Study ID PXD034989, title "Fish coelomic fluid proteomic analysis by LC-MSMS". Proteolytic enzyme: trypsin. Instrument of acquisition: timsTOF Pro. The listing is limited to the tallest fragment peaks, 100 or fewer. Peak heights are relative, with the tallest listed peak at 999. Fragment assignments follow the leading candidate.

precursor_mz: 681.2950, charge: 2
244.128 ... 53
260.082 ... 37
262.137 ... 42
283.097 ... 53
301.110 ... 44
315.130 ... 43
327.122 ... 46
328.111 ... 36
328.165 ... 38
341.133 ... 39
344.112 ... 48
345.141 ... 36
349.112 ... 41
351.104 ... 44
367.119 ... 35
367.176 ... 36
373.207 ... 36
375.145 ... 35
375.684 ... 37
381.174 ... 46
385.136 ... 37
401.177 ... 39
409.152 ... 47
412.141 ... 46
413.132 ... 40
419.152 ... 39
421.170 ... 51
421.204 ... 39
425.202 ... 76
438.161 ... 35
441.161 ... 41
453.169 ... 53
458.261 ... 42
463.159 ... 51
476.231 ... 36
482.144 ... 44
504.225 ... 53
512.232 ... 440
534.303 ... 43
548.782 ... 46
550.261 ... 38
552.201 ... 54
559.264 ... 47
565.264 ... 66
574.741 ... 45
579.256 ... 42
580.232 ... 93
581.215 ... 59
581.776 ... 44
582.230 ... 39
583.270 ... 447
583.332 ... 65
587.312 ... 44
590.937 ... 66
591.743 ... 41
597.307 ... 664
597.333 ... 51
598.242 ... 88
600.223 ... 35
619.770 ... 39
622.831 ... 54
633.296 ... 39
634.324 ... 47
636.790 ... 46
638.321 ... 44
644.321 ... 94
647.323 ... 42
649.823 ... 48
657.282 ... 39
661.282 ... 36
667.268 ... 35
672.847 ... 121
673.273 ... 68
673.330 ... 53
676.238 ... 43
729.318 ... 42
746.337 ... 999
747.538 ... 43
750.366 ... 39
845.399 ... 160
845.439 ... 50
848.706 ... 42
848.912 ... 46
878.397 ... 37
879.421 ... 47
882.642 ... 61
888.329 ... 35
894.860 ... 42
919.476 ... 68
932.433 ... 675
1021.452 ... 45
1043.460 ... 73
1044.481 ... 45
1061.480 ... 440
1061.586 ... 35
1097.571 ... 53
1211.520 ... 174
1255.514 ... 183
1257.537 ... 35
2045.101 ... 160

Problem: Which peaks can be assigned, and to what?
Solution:
y2 +DK	262.137
y3 +Y	425.202
y4 +S	512.232
y5 +A	583.270
y6 +Y	746.337
y7 +V	845.399
y8 +S	932.433
y9 +E	1061.480
b3 +DGQ	301.110
y2-H2O	244.128
y5-H2O	565.264
y9-H2O	1043.460
b4-H2O	412.141
b4-NH3	413.132
b6-H2O	598.242
internal GQE	315.130
internal QES	345.141
internal SVYA	421.204

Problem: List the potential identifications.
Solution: DGQESVYASYDK
Est. probability: 99%

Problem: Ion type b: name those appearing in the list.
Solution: b3.

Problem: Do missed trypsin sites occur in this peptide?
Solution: No site was missed.